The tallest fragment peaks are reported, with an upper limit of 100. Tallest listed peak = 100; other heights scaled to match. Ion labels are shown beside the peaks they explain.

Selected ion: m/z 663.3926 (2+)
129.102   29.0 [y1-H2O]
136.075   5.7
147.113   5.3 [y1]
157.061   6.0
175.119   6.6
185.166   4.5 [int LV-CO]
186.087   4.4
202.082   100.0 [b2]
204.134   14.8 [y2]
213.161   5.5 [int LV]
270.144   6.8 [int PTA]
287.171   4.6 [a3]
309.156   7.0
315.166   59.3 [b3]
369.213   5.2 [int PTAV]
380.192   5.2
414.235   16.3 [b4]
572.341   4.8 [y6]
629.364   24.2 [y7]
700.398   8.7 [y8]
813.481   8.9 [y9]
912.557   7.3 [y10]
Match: SNLVVLAGPTAVGK
Probability: 99%
Competing matches: none found
Modified residues: none
Calculated monoisotopic mass: 1324.7715 Da
Cleavages seen: 9 of 13
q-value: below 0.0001
Measured neutral mass: 1324.771 Da
Residues whose order the peaks leave open: S1-N2, P9-V12

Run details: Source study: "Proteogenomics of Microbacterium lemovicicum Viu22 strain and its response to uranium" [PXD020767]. Sample: Microbacterium sp. LEw-1055. Recorded for this sample: strain: Viu22. The peptides come from proteins digested with trypsin. Instrument of acquisition: Q Exactive HF.